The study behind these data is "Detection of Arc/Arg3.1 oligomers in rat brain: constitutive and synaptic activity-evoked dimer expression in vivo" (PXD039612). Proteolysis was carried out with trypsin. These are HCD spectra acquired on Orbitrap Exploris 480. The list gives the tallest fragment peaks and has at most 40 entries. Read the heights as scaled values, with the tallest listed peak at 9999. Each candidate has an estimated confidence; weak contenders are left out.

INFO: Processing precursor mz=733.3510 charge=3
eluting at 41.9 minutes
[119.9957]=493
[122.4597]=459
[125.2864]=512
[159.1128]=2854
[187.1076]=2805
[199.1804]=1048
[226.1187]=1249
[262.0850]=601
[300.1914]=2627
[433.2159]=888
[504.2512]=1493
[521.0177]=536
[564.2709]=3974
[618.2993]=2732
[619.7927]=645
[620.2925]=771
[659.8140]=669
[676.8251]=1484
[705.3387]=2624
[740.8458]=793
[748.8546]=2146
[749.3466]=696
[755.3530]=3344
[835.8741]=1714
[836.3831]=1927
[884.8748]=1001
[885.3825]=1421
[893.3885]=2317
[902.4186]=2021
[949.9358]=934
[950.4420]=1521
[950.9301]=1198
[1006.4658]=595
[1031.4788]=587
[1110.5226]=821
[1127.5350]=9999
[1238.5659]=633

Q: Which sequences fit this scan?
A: SVIIDC[+71.0371]SGPQPQFHNAGSNR
Conf.: 0.90

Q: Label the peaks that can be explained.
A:
m/z 159.1128: a2
m/z 187.1076: b2
m/z 226.1187: PQ internal
m/z 262.0850: C[+71.0371]S internal
m/z 300.1914: b3
m/z 433.2159: y4
m/z 504.2512: y5
m/z 564.2709: y10++
m/z 618.2993: y6
m/z 619.7927: y11-NH3++
m/z 620.2925: y11-NH3++ isotope
m/z 676.8251: y12++
m/z 705.3387: y13++
m/z 748.8546: y14++
m/z 755.3530: y7
m/z 835.8741: y15++
m/z 836.3831: y15++ isotope
m/z 884.8748: y16-NH3++
m/z 885.3825: y16-NH3++ isotope
m/z 893.3885: y16++
m/z 902.4186: y8
m/z 949.9358: y17++
m/z 950.4420: y17++ isotope
m/z 1006.4658: y18++
m/z 1127.5350: y10
m/z 1238.5659: y11-NH3